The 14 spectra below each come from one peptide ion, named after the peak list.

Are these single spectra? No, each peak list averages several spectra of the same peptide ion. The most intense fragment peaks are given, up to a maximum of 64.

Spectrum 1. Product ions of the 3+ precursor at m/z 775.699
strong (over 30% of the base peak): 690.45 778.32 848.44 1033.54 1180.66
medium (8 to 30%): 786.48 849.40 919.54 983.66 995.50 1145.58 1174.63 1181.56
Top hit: FNLTDYDYLFGQASWLTDR
How sure: 90%
Labelled peaks: 1033.54 is y9 | 848.44 is y7 | 1180.66 is y10 | 690.45 is y5 | 1145.58 is b9 | 849.40 is y7+i | 1181.56 is y10+i | 786.48 is y13²⁺

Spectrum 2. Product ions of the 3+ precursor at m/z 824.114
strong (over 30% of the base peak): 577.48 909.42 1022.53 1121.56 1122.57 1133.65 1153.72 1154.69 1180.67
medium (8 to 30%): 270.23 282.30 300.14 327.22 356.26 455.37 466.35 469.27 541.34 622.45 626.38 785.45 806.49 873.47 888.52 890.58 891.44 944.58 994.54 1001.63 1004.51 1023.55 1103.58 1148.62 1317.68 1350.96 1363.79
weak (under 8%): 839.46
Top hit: ENTQEVHAIVPVPIASYLL(+6)NEK
How sure: 90%
Labelled peaks: 1153.72 is y10 | 577.48 is y10²⁺ | 1121.56 is b10 | 1154.69 is y10+i | 909.42 is b8 | 1122.57 is b10+i | 1022.53 is b9 | 1023.55 is b9+i | 1317.68 is b12 | 1103.58 is b10-H2O | 327.22 is b3-H2O | 1004.51 is b9-H2O | 785.45 is y6 | 455.37 is b8²⁺ | 622.45 is y5 | 994.54 is a9

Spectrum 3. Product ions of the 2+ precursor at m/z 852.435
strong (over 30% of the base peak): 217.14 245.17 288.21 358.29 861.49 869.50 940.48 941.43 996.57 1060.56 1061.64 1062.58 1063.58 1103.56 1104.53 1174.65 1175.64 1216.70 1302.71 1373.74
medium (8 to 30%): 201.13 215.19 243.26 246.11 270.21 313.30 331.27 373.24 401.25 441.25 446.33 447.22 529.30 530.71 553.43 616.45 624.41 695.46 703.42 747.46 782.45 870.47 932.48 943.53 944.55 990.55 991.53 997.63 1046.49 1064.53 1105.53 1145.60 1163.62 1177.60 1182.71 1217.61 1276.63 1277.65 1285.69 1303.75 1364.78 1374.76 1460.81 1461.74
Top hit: ATDIQLAEN(deam)MGITGLR
How sure: 98%
Labelled peaks: 940.48 is b9-NH3 | 1175.64 is y11 | 288.21 is y2 or b3 | 941.43 is b9-NH3+i | 1062.58 is y10 | 270.21 is y2-H2O or b3-H2O | 616.45 is y6 | 1145.60 is b11 | 373.24 is a4 | 446.33 is y4 | 1303.75 is y12 | 624.41 is b6-H2O | 695.46 is b7-H2O | 401.25 is b4 | 1285.69 is y12-H2O | 991.53 is y9 | 747.46 is y7 | 529.30 is b5

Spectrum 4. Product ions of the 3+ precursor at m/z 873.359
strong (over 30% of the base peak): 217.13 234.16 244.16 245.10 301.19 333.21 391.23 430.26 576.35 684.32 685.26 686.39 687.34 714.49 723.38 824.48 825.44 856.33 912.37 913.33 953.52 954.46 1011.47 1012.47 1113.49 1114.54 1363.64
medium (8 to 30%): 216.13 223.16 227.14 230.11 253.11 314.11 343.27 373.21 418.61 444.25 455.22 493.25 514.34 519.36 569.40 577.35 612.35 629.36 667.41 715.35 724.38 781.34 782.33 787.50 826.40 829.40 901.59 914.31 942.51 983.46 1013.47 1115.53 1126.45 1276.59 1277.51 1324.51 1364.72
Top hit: NDAMHDPMVN(deam)ESYC(cam)ETFGWVSK
How sure: 98%
Labelled peaks: 684.32 is b6 | 912.37 is b8 | 1113.49 is y9 | 1011.47 is b9 | 824.48 is y7 | 234.16 is y2 | 685.26 is b6+i | 333.21 is y3 | 1012.47 is b9+i | 1114.54 is y9+i | 576.35 is y5 | 953.52 is y8 | 825.44 is y7+i | 913.33 is b8+i | 723.38 is y6 | 301.19 is b3 | 1363.64 is y11 | 391.23 is b7²⁺ | 519.36 is y4 | 1276.59 is y10 | 781.34 is b7 | 1324.51 is b12-H2O | 216.13 is y2-H2O | 1364.72 is y11+i | 1277.51 is y10+i | 983.46 is a9 | 230.11 is b2 | 1126.45 is b10

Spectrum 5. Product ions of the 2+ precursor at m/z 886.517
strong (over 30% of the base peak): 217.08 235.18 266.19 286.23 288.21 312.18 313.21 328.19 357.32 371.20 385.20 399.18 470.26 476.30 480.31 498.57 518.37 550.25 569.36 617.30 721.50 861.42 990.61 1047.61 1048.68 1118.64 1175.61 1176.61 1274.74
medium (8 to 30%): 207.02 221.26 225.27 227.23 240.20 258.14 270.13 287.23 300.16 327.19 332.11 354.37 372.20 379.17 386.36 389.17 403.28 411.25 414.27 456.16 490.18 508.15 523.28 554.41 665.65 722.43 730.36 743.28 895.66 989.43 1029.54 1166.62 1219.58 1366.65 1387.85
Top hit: GEVVLVGAGPGDAGLL(+6)TLK
How sure: 99%
Labelled peaks: 385.20 is b4 | 1175.61 is y13 | 1047.61 is y11 | 286.23 is b3 | 1176.61 is y13+i | 990.61 is y10 | 1048.68 is y11+i | 721.50 is y7 | 1274.74 is y14 | 480.31 is y4 | 470.26 is a5 | 1118.64 is y12 | 569.36 is a6 | 1029.54 is y11-H2O | 258.14 is a3 | 1387.85 is y15 | 386.36 is b4+i | 722.43 is y7+i

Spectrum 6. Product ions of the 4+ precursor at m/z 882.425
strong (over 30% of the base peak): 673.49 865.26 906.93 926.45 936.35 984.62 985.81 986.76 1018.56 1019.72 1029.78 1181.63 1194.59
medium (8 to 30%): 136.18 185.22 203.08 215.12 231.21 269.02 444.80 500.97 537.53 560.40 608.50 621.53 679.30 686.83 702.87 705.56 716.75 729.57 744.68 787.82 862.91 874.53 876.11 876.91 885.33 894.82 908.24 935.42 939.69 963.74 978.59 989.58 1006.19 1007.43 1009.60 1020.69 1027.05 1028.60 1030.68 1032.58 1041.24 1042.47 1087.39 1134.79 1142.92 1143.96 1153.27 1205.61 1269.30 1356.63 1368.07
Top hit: GEWHDSTITLTDLSTGFDQLQYGTMTVEKPR
How sure: 90%
Labelled peaks: 1029.78 is y18²⁺ | 985.81 is y17²⁺ | 1018.56 is y9 | 906.93 is y15²⁺ | 926.45 is b8 | 1181.63 is y10 | 1143.96 is y20²⁺ | 1356.63 is b12 | 729.57 is y6 | 935.42 is y16²⁺ | 686.83 is y18³⁺ | 679.30 is b12²⁺ | 621.53 is b11²⁺ | 136.18 is imm Y

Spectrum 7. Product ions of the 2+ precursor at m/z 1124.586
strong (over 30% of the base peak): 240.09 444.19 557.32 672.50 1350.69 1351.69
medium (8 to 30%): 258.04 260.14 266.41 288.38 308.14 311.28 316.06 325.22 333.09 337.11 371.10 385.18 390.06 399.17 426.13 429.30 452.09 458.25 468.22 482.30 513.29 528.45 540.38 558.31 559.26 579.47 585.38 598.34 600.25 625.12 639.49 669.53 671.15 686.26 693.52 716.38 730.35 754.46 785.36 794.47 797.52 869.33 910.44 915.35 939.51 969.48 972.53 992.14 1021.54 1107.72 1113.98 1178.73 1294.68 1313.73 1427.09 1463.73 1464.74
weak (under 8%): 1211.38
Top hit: ADEQILDIGDASAQELAEIL(+6)K
How sure: 90%
Labelled peaks: 1350.69 is y13 | 557.32 is b5 | 444.19 is b4 | 1351.69 is y13+i | 266.41 is y2 | 316.06 is b3 | 785.36 is b7 | 1107.72 is y10 | 579.47 is y5 | 1178.73 is y11 | 540.38 is b5-NH3 | 558.31 is b5+i | 426.13 is b4-H2O | 1463.73 is y14 | 1211.38 is b12-NH3

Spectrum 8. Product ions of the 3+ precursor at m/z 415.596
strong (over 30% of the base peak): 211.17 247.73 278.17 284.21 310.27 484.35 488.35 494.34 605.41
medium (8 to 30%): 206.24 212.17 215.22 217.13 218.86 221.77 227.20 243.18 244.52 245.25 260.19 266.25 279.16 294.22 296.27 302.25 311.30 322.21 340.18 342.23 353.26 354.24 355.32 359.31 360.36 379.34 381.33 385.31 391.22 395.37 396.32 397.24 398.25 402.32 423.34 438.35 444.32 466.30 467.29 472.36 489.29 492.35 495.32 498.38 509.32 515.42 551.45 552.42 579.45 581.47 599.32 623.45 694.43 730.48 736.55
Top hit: AKPVLL(+6)EPIMK
How sure: 98%
Labelled peaks: 488.35 is y4 | 278.17 is y2 | 484.35 is b9²⁺ | 509.32 is b5 | 489.29 is y4+i | 379.34 is b7²⁺ or b4-NH3 | 396.32 is b4 | 391.22 is y3 | 736.55 is y6

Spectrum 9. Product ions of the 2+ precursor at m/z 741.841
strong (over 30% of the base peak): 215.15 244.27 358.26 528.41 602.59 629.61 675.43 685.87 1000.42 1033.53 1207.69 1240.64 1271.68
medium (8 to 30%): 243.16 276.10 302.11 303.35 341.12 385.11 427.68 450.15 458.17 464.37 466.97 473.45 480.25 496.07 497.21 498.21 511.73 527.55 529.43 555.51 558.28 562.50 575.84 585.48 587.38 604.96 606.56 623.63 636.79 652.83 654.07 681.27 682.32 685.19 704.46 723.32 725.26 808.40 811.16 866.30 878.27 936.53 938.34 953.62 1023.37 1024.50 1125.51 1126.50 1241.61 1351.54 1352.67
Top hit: LEN(deam)GDDYFAVNPK
How sure: 99%
Labelled peaks: 1240.64 is y11 | 215.15 is a2 | 358.26 is y3 or b3 | 244.27 is y2 | 528.41 is y5 | 675.43 is y6 | 243.16 is b2 | 936.53 is y8-NH3 | 1241.61 is y11+i | 341.12 is b3-NH3 | 1125.51 is b10 or y10 | 808.40 is b7 | 1352.67 is y12-NH3 | 529.43 is y5+i | 938.34 is b8-NH3 | 953.62 is y8

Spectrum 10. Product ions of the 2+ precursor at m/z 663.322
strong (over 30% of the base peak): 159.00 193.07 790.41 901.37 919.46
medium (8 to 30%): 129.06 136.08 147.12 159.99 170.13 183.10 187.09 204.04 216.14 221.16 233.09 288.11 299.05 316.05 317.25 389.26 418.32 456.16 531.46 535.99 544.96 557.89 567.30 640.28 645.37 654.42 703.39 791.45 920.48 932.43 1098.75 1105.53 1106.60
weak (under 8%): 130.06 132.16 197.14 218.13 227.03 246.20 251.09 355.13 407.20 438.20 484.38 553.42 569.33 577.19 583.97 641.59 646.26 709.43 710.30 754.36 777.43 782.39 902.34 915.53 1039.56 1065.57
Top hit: GYWESGDLTLGK
How sure: 99%
Labelled peaks: 159.00 is imm W | 790.41 is y8 | 919.46 is y9 | 193.07 is a2 | 317.25 is y3 | 703.39 is y7 | 204.04 is y2 | 1105.53 is y10 | 654.42 is prec-H2O²⁺ | 418.32 is y4 | 187.09 is y2-NH3 | 136.08 is imm Y | 791.45 is y8+i | 1106.60 is y10+i | 531.46 is y5 | 920.48 is y9+i | 129.06 is y1-H2O | 147.12 is y1 | 389.26 is b3-H2O | 221.16 is b2 | 553.42 is y10²⁺ | 407.20 is b3

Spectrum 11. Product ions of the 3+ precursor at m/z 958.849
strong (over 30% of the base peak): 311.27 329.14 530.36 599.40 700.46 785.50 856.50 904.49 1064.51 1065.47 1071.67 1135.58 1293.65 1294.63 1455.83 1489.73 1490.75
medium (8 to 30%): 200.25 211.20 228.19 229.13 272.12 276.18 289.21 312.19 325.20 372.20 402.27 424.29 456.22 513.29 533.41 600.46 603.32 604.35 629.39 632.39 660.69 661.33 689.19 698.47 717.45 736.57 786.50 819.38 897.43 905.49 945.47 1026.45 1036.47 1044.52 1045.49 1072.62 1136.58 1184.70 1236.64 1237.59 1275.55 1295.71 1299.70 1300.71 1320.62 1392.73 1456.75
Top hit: KL(+6)DAVVEDC(cam)VNAVGVDLNTASVPLLTR
How sure: 99%
Labelled peaks: 599.40 is y5 | 1135.58 is b10 | 785.50 is y7 | 1455.83 is y14 | 1071.67 is y10 | 856.50 is y8 | 1136.58 is b10+i | 1299.70 is y12 | 600.46 is y5+i | 533.41 is b5 | 632.39 is b6 | 1072.62 is y10+i | 1456.75 is y14+i | 1184.70 is y11 | 372.20 is y3-NH3 | 1036.47 is b9 | 661.33 is b12²⁺ | 698.47 is y6 | 1300.71 is y12+i | 1320.62 is b12 | 276.18 is y2 | 786.50 is y7+i

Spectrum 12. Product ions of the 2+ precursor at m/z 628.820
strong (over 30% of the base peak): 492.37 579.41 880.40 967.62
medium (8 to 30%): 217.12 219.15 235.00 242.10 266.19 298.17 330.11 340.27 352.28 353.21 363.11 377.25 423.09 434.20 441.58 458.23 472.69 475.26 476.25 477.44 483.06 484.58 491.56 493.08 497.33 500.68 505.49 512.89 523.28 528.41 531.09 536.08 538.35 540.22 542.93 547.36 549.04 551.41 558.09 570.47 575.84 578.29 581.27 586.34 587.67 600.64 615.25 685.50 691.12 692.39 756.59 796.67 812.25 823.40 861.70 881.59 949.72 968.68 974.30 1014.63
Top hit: AAM(ox)SGMLSPEL(+6)K
How sure: 99%
Labelled peaks: 967.62 is y9 | 492.37 is y4 | 579.41 is y5 | 880.40 is y8 | 692.39 is y6 | 968.68 is y9+i | 823.40 is y7 | 266.19 is y2 | 881.59 is y8+i | 434.20 is b5 | 475.26 is y4-NH3 or y9-H2O²⁺ | 377.25 is b4 or y3-H2O

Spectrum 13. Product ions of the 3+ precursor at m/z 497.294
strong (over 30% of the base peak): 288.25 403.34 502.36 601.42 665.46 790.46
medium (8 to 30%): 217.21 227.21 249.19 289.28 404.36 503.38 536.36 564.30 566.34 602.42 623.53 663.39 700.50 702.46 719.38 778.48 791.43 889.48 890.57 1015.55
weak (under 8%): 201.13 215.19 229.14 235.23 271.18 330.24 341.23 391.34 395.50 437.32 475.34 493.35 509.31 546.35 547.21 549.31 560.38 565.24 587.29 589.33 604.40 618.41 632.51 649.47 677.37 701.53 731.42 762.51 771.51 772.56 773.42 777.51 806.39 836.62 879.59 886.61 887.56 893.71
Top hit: L(+6)INKEDAVVVDLR
How sure: 99%
Labelled peaks: 288.25 is y2 | 601.42 is y5 | 502.36 is y4 | 790.46 is b7 | 403.34 is y3 | 602.42 is y5+i | 889.48 is b8 | 791.43 is b7+i | 702.46 is b6-NH3 | 1015.55 is y9 | 503.38 is y4+i | 700.50 is y6 | 890.57 is b8+i | 719.38 is b6 | 404.36 is y3+i | 271.18 is y2-NH3 | 886.61 is y8 | 215.19 is b2-H2O | 475.34 is b4 | 604.40 is b5 | 330.24 is b3-NH3 | 887.56 is y8+i | 771.51 is y7

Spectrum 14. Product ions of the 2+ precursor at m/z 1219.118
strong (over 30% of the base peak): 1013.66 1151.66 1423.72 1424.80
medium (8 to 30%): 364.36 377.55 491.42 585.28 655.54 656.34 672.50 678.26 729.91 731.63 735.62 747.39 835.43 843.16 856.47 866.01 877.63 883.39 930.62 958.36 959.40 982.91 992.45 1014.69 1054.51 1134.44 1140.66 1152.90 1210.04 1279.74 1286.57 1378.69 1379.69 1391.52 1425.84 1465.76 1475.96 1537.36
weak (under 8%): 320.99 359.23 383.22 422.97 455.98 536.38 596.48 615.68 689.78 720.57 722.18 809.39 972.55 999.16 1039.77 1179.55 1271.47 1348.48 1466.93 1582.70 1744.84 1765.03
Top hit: LMDNQAPTTSVKPPSGPNGAWLR
How sure: 90%
Labelled peaks: 1151.66 is y11 | 1140.66 is b11-H2O | 1210.04 is prec-H2O²⁺ | 982.91 is y19²⁺ or b20²⁺ | 1279.74 is y12 | 1378.69 is y13 | 656.34 is b6-NH3 | 1286.57 is b12 | 1465.76 is y14 | 585.28 is b5-NH3 | 883.39 is y17²⁺ | 1054.51 is y10 | 689.78 is y13²⁺ | 1039.77 is y20²⁺ | 1466.93 is y14+i | 972.55 is b9 | 1765.03 is y17

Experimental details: Sample: Escherichia coli. For these spectra the fragmentation method was HCD. Fragment m/z values are accurate only to about 0.5.